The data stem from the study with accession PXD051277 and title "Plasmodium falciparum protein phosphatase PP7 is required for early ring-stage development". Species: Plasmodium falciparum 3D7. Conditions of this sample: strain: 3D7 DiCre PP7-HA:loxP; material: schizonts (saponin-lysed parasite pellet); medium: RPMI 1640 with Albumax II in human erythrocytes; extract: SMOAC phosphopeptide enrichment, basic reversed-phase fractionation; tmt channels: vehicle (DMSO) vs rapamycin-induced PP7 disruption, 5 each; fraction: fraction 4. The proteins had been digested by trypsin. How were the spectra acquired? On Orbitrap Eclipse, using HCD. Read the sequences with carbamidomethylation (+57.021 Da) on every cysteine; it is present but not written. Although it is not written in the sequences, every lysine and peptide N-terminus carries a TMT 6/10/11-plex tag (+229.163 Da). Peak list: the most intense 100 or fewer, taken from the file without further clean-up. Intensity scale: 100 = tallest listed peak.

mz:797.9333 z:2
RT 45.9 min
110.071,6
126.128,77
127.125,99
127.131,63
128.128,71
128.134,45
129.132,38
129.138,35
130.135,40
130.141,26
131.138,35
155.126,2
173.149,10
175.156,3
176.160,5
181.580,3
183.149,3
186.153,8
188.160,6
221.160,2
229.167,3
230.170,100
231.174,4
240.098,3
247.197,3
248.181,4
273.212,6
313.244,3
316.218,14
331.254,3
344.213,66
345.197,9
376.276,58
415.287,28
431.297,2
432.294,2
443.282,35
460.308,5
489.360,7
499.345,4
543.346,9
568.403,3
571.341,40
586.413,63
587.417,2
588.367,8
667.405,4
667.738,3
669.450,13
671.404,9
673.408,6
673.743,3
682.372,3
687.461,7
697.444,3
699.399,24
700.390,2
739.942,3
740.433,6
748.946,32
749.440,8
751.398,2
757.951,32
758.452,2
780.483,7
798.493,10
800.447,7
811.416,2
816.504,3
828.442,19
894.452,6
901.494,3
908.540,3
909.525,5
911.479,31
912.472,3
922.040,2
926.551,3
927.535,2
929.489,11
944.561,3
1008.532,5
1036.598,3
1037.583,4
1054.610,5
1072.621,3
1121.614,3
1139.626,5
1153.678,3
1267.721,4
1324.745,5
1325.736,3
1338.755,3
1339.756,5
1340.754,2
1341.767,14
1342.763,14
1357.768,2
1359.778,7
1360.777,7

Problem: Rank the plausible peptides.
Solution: NVQQET(+79.97)PIK (near certain)

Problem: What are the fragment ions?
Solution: [(230.170, "cleaved tag"), (127.125, "reporter ion"), (126.128, "reporter ion"), (128.128, "reporter ion"), (344.213, "b1"), (127.131, "reporter ion"), (586.413, "y3"), (376.276, "y1"), (128.134, "reporter ion"), (571.341, "b3"), (130.135, "reporter ion"), (129.132, "reporter ion"), (131.138, "reporter ion"), (443.282, "b2"), (129.138, "reporter ion"), (748.946, "p-H3PO4++"), (911.479, "b6-H3PO4"), (415.287, "a2"), (130.141, "reporter ion"), (699.399, "b4"), (828.442, "b5"), (316.218, "a1"), (669.450, "y4-H3PO4"), (543.346, "a3"), (671.404, "a4"), (800.447, "a5"), (489.360, "y2"), (1008.532, "b7-H3PO4"), (1054.610, "y7-H3PO4"), (231.174, "cleaved tag iso1"), (1121.614, "b8-H3PO4"), (926.551, "y6-H3PO4"), (1153.678, "y8-H3PO4"), (568.403, "y3-H2O"), (682.372, "b4-NH3"), (587.417, "y3 iso1"), (811.416, "b5-NH3")]

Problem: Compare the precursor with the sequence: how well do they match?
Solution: A theoretical m/z of 797.9339 puts the error at -0.8 ppm.

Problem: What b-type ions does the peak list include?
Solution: b1, b2, b3, b4 and b5.

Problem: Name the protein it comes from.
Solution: PHAX domain-containing protein, putative (PF3D7_1021900, Q8IJI4), residues 1011 to 1019.